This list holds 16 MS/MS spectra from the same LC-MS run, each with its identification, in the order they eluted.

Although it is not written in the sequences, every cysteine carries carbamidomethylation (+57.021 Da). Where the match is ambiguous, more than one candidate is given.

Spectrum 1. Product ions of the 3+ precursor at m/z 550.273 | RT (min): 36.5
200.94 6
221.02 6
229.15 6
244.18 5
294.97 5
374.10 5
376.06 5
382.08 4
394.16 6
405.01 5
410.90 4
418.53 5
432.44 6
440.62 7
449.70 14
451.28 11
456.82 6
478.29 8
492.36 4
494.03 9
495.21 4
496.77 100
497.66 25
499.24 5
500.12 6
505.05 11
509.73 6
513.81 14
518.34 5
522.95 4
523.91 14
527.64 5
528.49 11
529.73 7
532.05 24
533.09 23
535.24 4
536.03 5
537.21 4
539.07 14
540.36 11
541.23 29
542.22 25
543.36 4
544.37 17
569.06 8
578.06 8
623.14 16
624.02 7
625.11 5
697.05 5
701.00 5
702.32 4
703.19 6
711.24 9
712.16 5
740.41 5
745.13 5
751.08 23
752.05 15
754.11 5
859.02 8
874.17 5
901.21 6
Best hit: LNIHEYQGAELM[+15.9949]SK
Estimated confidence: 0.90
Peak identities: y7^2 at 376.06, b7^2 at 449.70, b8^2 or b4 at 478.29, y4 at 494.03, y4 M+1 at 495.21, b9-NH3^2 or b9-H2O^2 at 505.05, b9^2 at 513.81, precursor-H2O^3 at 544.37, b10^2 at 578.06, y5 at 623.14, y5 M+1 at 624.02, y12^2 at 711.24, y7 at 751.08

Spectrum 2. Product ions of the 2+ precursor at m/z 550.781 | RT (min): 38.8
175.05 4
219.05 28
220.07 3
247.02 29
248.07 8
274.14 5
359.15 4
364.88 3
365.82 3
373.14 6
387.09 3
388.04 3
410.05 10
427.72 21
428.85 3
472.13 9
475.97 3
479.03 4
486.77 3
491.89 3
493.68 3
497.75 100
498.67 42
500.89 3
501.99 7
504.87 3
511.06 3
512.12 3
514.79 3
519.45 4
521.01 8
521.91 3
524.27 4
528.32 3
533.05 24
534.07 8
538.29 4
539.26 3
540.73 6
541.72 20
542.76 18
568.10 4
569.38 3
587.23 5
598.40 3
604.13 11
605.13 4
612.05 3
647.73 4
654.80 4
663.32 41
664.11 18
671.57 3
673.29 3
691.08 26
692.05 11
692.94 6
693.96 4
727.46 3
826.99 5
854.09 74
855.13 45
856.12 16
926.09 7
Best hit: VFYSACVVR
Estimated confidence: 0.99
Peak identities: y1 at 175.05, a2 at 219.05, b2 at 247.02, y2 at 274.14, y3 at 373.14, b3 at 410.05, y7^2 at 427.72, b4-H2O at 479.03, y4 at 533.05, y4 M+1 at 534.07, precursor-H2O^2 at 541.72, b5 at 568.10, y5 at 604.13, y5 M+1 at 605.13, y6 at 691.08, y6 M+1 at 692.05, y7 at 854.09, y7 M+1 at 855.13

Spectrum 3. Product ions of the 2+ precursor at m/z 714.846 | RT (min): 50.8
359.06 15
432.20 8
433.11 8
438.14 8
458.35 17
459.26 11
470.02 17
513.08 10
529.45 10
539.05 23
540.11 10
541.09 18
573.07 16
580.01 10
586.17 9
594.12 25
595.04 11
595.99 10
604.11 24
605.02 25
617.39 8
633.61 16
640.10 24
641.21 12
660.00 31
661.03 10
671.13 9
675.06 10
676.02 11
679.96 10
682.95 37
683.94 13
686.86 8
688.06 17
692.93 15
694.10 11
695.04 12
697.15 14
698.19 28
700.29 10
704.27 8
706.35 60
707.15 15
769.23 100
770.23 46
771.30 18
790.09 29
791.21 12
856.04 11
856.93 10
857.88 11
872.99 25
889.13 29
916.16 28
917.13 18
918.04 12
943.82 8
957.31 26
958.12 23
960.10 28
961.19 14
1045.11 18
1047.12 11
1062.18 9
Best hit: YGYEM[+15.9949]PVDVLAR
Estimated confidence: 0.99
Peak identities: y3 at 359.06, b4 at 513.08, y5 at 573.07, b5 at 660.00, b5 M+1 at 661.03, y7 at 769.23, y7 M+1 at 770.23, b7 at 856.04, y8 at 916.16, y8 M+1 at 917.13

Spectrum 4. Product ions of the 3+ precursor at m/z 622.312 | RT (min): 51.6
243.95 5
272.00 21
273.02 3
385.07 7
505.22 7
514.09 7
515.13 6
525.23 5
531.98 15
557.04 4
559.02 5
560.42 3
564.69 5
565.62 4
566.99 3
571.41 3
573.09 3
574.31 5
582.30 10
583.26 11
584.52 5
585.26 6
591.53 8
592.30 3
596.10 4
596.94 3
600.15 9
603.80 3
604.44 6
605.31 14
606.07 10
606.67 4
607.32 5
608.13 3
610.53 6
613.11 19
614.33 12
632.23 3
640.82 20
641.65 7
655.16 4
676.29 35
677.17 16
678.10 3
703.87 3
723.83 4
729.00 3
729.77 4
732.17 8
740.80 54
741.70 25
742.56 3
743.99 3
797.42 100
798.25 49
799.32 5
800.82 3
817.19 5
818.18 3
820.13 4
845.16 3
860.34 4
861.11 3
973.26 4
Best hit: DGVLEADRPEQGFYIR
Estimated confidence: 0.90
Peak identities: b3 at 272.00, b4 at 385.07, y8^2 at 505.22, b5 at 514.09, y13^3 at 531.98, y9^2 at 583.26, b6 at 585.26, y10^2 at 640.82, y5 at 655.16, y11^2 at 676.29, y12^2 at 740.80, y13^2 at 797.42

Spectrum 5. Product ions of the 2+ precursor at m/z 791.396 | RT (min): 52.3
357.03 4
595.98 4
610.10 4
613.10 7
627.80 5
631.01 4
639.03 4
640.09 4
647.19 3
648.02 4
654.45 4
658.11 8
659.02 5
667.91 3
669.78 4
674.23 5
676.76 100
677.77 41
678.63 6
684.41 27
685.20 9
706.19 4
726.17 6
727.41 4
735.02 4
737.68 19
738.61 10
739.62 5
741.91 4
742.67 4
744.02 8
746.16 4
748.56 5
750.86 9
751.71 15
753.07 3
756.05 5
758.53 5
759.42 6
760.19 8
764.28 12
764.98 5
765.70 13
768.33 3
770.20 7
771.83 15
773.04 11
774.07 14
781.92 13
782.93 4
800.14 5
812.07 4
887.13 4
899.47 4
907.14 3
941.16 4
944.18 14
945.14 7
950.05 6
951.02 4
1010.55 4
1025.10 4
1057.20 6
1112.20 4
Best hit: TLYM[+15.9949]IGDNPSVDIK
Estimated confidence: 0.90
Peak identities: y3-H2O at 357.03, a5 at 610.10, y6 at 658.11, y12^2 at 684.41, y8 at 887.13, b8-NH3 at 907.14, y9 at 944.18, y9 M+1 at 945.14, y10 at 1057.20

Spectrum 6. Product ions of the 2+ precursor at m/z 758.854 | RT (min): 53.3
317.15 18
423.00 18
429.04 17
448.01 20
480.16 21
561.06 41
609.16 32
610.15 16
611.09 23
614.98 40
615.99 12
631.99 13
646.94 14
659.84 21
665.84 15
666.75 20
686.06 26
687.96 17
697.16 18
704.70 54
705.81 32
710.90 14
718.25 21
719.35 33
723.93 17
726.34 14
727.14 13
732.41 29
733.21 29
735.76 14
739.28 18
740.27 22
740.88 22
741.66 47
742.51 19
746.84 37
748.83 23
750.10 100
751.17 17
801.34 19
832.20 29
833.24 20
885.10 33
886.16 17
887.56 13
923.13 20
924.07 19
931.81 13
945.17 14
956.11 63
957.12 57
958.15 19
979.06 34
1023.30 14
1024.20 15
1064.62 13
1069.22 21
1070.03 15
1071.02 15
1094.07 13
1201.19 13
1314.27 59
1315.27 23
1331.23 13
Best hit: NADFIAEM[+15.9949]EGYLK
Estimated confidence: 0.99
Peak identities: y3 at 423.00, b4 at 448.01, y4 at 480.16, b5 at 561.06, y5 at 609.16, y5 M+1 at 610.15, b6-NH3 at 614.98, b6-NH3 M+1 at 615.99, b6 at 631.99, y7 at 885.10, y7 M+1 at 886.16, y8 at 956.11, y9 at 1069.22, y9 M+1 at 1070.03, b10 at 1094.07, y11 at 1331.23

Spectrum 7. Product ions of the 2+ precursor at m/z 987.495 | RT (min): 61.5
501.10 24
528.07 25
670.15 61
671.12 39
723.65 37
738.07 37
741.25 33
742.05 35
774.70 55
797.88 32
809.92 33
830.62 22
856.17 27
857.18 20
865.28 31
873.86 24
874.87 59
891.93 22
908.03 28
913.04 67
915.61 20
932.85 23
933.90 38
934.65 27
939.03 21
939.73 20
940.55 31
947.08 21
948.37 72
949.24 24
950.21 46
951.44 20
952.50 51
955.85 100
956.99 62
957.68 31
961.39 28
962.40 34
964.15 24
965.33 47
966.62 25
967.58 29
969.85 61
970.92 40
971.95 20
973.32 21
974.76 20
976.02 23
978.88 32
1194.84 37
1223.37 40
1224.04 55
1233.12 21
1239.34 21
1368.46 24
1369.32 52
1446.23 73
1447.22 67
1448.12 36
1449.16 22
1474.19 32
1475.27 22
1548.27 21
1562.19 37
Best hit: LLSVDPSNYEDAPVEGIR
Estimated confidence: 0.90
Peak identities: b5 at 528.07, y6 at 670.15, y13^2 at 723.65, y7 at 741.25, y15^2 at 830.62, y8 at 856.17, y13 at 1446.23, y13 M+1 at 1447.22

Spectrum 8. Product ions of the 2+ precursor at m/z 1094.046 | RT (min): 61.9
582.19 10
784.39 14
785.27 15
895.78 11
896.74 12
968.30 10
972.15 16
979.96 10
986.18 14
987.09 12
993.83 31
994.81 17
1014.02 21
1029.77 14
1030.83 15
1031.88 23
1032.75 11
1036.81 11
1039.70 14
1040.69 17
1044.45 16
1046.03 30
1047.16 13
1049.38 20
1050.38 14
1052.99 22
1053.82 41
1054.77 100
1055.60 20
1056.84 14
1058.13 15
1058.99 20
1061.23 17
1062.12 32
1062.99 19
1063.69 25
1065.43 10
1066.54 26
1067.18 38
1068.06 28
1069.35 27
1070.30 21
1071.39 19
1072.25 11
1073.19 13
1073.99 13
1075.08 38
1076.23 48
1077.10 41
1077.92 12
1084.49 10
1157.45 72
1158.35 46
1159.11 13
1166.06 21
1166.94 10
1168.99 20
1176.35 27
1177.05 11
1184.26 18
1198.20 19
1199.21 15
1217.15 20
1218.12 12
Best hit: EAPAGTYDAIIVDSSDPIGPAK
Estimated confidence: 0.90
Peak identities: y6 at 582.19, y8 at 784.39, y20^2 at 993.83, y21^2 at 1029.77, b11-H2O at 1084.49

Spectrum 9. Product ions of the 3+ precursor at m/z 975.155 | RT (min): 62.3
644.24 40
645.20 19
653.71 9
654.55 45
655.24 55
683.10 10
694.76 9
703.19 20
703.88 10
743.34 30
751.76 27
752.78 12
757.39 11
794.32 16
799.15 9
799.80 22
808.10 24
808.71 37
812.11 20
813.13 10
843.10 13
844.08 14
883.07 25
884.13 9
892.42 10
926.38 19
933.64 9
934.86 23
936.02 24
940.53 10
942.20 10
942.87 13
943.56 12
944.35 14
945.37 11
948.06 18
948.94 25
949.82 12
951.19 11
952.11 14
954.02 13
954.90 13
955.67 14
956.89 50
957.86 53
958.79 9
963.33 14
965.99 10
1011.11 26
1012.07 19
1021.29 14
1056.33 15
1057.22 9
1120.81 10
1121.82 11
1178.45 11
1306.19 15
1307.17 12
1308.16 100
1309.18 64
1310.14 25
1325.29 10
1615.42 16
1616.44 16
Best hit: VPIPPAHIYAINDTLPAEGAAEDYETR
Estimated confidence: 0.90
Peak identities: b12^2 at 644.24, y12^2 at 654.55, y5 at 683.10, b14^2 at 751.76, b15^2 at 808.71, y6 at 812.11, y6 M+1 at 813.13, y7 at 883.07, y7 M+1 at 884.13, b17^2 at 892.42, y26^3 at 942.20, y8 at 954.02, b18^2 at 956.89, y9 at 1011.11, y9 M+1 at 1012.07, b21^2 at 1056.33, b22^2 at 1120.81, b23^2 at 1178.45, y12 at 1308.16, y12 M+1 at 1309.18

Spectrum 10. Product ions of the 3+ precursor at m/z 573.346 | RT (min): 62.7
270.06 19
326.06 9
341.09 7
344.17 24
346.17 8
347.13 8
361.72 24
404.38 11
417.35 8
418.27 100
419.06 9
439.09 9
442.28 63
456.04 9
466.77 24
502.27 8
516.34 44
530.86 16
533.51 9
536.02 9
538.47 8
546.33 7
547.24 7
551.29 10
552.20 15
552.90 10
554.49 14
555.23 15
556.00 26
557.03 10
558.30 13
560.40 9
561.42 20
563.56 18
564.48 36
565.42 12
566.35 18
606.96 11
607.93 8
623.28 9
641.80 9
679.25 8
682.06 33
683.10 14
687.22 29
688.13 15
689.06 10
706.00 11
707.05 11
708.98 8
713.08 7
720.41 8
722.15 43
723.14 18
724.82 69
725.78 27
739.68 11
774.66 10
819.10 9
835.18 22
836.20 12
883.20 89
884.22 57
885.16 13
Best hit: VAVPAGQVLPVPSGVSLK
Estimated confidence: 0.90
Peak identities: b3 at 270.06, y7^2 at 344.17, b9^2 at 418.27, y9^2 at 442.28, b10^2 at 466.77, b11^2 at 516.34, b12^2 at 564.48, b7 at 623.28, y7 at 687.22, y7 M+1 at 688.13, b8 at 722.15, b8 M+1 at 723.14, y15^2 at 724.82, b9 at 835.18, b9 M+1 at 836.20, y9 at 883.20, y9 M+1 at 884.22

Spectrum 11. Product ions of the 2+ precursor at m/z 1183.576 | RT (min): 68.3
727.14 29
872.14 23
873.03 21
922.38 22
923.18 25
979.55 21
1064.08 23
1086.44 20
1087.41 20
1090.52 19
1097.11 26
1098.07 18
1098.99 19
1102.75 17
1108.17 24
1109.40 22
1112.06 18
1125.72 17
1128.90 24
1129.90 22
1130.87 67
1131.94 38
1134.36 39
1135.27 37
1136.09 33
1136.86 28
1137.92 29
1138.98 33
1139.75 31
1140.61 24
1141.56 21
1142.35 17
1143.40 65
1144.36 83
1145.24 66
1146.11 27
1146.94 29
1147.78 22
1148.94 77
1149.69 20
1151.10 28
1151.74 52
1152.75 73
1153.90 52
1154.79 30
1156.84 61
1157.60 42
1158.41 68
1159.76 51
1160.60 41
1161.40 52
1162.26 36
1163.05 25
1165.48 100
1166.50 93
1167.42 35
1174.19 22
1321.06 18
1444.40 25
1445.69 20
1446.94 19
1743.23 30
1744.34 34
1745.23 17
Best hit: GFGFITPSDGGEDLFVHQSSIR
Estimated confidence: 0.90
Peak identities: y6 at 727.14, b9 at 922.38, y17^2 at 923.18, b10 or y18^2 at 979.55, y9 at 1086.44, b12 at 1165.48, b12 M+1 at 1166.50

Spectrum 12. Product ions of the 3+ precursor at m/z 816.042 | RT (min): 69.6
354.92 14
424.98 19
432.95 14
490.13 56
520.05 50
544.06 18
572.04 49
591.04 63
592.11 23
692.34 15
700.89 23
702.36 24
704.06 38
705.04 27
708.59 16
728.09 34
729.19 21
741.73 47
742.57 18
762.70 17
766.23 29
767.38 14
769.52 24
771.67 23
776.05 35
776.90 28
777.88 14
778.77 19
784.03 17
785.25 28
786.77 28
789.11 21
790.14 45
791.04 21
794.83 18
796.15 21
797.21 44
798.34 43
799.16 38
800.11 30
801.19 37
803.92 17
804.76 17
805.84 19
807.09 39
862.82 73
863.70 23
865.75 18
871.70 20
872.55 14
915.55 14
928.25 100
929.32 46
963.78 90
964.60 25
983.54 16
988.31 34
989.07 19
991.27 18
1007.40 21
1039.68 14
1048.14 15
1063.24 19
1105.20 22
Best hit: [+42.0106]-AEEVSM[+15.9949]NGDVHDLSSLLASEER
Estimated confidence: 0.90
Peak identities: y3 at 432.95, y4 at 520.05, y5 at 591.04, y5 M+1 at 592.11, y6 at 704.06, b13^2 or y13^2 at 728.09, b14^2 at 771.67, b16^2 or y16^2 at 871.70, b17^2 at 928.25, b18^2 at 963.78, y18^2 at 988.31, y9 or b9 at 991.27, b19^2 at 1007.40

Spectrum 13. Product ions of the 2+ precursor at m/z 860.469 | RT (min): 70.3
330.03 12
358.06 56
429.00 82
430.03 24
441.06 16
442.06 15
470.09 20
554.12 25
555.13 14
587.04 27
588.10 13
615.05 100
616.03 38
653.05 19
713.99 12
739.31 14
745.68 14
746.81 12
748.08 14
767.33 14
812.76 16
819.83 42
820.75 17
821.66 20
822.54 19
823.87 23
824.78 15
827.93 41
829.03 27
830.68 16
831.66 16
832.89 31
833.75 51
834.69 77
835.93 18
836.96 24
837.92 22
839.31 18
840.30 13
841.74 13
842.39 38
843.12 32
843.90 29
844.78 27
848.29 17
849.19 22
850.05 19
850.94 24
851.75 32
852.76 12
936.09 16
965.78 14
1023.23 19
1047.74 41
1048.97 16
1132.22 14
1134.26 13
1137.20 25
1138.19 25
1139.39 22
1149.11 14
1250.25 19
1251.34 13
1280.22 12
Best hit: LENIINSSPVVLFM[+15.9949]K
Estimated confidence: 0.90
Peak identities: y3 at 441.06, b4 at 470.09, y4 at 554.12, y5 at 653.05, y13^2 at 739.31, y7 at 849.19, y9 at 1023.23, y10 at 1137.20

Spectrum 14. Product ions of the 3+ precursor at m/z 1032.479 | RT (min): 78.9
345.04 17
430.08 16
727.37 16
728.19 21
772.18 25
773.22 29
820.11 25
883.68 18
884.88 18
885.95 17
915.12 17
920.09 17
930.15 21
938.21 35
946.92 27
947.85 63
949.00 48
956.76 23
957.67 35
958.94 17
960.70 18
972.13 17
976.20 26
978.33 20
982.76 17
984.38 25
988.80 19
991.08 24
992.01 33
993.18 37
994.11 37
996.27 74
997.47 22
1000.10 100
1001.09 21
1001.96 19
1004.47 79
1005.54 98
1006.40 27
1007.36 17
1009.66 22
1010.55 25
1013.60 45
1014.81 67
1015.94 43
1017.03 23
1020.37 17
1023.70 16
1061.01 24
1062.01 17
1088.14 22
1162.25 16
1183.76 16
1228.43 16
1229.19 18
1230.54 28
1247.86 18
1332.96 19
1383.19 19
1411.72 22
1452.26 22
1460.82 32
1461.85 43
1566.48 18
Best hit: TDLTDDENALLQQALAM[+15.9949]SM[+15.9949]DDPASTAAVR
Estimated confidence: 0.90
Peak identities: y3 at 345.04, y14^2 at 728.19, b7-H2O or y8 at 772.18, y16^2 at 820.11, y18^2 at 947.85, y10-H2O at 984.38, y19^2 at 1004.47, y20^2 at 1061.01, y25^2 at 1332.96, b27^2 at 1411.72, b28-H2O^2 at 1452.26

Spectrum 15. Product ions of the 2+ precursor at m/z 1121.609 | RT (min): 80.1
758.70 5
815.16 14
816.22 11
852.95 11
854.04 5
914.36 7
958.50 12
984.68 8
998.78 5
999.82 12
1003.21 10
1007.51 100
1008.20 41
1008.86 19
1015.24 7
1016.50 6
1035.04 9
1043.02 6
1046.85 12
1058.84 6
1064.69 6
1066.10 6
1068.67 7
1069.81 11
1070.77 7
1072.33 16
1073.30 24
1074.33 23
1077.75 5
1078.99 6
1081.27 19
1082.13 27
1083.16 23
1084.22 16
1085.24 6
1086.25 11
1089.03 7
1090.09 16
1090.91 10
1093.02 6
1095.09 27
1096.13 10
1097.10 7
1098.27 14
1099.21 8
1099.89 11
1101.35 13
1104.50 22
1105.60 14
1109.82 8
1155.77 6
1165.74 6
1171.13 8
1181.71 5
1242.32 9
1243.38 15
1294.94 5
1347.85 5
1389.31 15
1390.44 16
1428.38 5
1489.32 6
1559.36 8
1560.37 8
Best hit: VEPGSNVAVFGLGTVGLAVAEGAK
Estimated confidence: 0.90
Peak identities: y9 at 815.16, y10 at 914.36, y22^2 at 1007.51, y11 at 1015.24, y12 at 1072.33, y14 at 1242.32, y15 at 1389.31, y15 M+1 at 1390.44

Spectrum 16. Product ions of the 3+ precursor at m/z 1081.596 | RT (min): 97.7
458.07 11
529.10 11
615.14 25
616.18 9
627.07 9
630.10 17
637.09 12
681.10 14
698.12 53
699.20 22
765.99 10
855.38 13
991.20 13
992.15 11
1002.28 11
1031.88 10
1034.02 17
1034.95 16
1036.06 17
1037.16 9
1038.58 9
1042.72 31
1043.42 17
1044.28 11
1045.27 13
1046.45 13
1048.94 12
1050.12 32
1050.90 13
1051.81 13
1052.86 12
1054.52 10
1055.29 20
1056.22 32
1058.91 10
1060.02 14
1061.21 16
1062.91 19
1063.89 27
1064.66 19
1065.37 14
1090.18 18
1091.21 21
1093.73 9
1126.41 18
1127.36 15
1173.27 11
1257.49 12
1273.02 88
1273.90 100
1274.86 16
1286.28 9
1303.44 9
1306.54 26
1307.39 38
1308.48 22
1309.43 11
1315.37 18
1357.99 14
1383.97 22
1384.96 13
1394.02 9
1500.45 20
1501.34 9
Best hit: QSQVLAAPPVVPFAQPVVQLSEEVVTADVPK
Estimated confidence: 0.90
Peak identities: y4 at 458.07, y5 at 529.10, b6 at 627.07, y6 at 630.10, b7-NH3 at 681.10, b7 at 698.12, b7 M+1 at 699.20, y16^2 at 855.38, b10 at 991.20, y21^2 at 1126.41, y11 at 1173.27, b24^2 at 1257.49, y24^2 at 1273.02, b25^2 at 1307.39, b29^2 at 1500.45

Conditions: Peptides were produced with trypsin as the protease. Spectra were acquired by CID fragmentation. Fragment tolerance: 0.5 m/z.